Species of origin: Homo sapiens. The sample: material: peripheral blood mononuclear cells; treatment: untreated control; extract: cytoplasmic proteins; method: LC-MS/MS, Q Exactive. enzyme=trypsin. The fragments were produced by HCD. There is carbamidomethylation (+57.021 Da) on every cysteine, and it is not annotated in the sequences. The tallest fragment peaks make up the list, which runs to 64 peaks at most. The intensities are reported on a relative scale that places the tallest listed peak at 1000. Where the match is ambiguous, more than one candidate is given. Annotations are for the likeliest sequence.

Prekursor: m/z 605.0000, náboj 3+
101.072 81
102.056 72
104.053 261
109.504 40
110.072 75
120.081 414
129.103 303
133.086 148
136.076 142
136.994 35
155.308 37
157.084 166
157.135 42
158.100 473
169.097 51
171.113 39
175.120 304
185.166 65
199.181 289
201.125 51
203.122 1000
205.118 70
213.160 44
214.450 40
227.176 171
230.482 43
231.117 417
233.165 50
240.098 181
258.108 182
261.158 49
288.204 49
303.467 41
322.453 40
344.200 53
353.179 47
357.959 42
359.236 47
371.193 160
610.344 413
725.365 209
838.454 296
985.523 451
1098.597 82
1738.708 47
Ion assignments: 101.072 is immonium Q | 102.056 is immonium E | 104.053 is immonium M | 110.072 is immonium H | 120.081 is immonium F | 175.120 is y1 | 185.166 is int(VL-CO) | 199.181 is int(LL-CO) | 203.122 is a2 | 213.160 is int(VL) | 227.176 is int(LL) | 231.117 is b2 | 233.165 is int(LF-CO) | 240.098 is int(EQ-H2O) | 258.108 is int(EQ) | 261.158 is int(LF) | 288.204 is y2 | 344.200 is b3 | 359.236 is y3 | 371.193 is int(LEQ) | 610.344 is y5 | 725.365 is y6 | 838.454 is y7 | 985.523 is y8 | 1098.597 is y9
ID: MVLLEQLFLDHNALR isolated at M+1
ID confidence: strong, 90%
Modifications: none
Chemical formula: C82H134N22O22S
Monoisotopic mass: 1810.9764 Da
Matched intensity: 74%
Source protein: Platelet glycoprotein V (GP5, P40197)
Location: 121-135
Measured neutral mass: 1811.978 Da (M+1 peak)